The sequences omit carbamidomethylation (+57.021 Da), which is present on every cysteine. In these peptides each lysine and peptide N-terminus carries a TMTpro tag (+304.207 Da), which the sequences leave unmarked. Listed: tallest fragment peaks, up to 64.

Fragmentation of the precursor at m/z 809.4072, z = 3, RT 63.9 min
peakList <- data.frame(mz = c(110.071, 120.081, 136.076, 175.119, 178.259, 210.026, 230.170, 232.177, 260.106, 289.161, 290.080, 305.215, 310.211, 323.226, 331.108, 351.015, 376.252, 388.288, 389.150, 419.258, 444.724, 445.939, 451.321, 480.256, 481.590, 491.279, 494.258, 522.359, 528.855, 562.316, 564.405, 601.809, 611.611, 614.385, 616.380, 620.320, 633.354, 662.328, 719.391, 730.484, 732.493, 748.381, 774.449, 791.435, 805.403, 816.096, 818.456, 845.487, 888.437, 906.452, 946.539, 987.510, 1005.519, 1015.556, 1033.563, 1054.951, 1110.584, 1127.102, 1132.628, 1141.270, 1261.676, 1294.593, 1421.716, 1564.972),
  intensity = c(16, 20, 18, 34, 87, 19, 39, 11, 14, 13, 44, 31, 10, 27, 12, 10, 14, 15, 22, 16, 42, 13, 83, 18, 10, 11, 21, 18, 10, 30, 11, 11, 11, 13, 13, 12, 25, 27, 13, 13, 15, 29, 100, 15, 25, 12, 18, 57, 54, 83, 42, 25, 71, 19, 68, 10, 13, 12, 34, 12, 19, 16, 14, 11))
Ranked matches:
1. AGEADGTVCEVSTAGTTLLNR (0.90)
Modified residues: only the fixed ones
Chemical formula: C93[13C]7H169N27[15N]2O38S
Precursor mass error: -3.4 ppm
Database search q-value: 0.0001
From protein: Golgb1 protein (Golgb1, B2RWW2)
Protein positions: 525-545
Organism: Mus musculus
Observed mass: 2425.200 Da
Order not shown by the fragments: G2-E3, G15-T16, T17-L19
Peak annotations:
175.119  y1
260.106  internal VC
289.161  y2
290.080  internal CE
305.215  whole tag
376.252  b1
389.150  internal VCE
562.316  b3
616.380  y5
633.354  b4
748.381  b5
774.449  y7
805.403  b6
845.487  y8
888.437  b7-H2O
906.452  b7
946.539  y9
987.510  b8-H2O
1005.519  b8
1015.556  y10-H2O
1033.563  y10
1132.628  y11
1261.676  y12
1294.593  b10
1421.716  y13

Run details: The sample material stems from Mus musculus. Sample details: material: heart. Proteolytic enzyme: trypsin. For these measurements the instrument was Orbitrap Fusion Lumos and fragmentation was done by HCD.